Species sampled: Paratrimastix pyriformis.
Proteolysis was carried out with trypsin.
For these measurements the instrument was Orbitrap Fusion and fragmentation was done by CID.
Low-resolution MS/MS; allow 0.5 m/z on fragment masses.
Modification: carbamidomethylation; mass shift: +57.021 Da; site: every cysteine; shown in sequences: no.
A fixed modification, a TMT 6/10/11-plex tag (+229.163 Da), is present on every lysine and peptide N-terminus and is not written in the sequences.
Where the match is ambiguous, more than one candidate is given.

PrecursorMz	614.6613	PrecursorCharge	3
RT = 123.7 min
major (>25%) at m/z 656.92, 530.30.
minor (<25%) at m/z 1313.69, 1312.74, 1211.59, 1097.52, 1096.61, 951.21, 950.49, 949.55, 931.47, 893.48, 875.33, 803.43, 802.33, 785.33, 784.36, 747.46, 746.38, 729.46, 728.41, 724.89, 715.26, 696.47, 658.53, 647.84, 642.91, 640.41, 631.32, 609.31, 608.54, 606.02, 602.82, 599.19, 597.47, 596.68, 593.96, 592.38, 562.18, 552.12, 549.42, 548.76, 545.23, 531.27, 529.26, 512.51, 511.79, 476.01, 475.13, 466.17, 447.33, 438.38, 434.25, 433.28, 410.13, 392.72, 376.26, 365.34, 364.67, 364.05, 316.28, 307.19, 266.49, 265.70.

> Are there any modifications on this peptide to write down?
The answer is no.

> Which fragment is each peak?
y1+ +K 376.26, y2+ +G 433.28, y3+ +P 530.30, y3++ 265.70, y4+ +T 631.32, y4++ 316.28, y5+ +D 746.38, y6+ +F 893.48, y6++ 447.33, b3+ +EAD 545.23, b4+ +L 658.53, b6+ +GS 802.33, b7+ +F 949.55, b7++ 475.13, b8+ +F 1096.61, b8++ 548.76, b9+ +D 1211.59, b10+ +T 1312.74, b10++ 656.92, y5-H2O+ 728.41, y7-H2O++ 511.79, b6-H2O+ 784.36, b7-H2O++ 466.17, b9-H2O++ 597.47, b10-H2O++ 647.84, b11-H2O++ 696.47, y2+ 13C 434.25, y3+ 13C 531.27, y5-H2O+ 13C 729.46, y5+ 13C 747.46, b6-H2O+ 13C 785.33, b6+ 13C 803.43, b7+ 13C 950.49, b8+ 13C 1097.52, b10+ 13C 1313.69

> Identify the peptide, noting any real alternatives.
* EADLGSFFDTPGK, confident

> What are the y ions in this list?
y1, y2, y3, y4, y5 and y6.

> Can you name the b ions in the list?
b3, b4, b6, b7, b8, b9 and b10.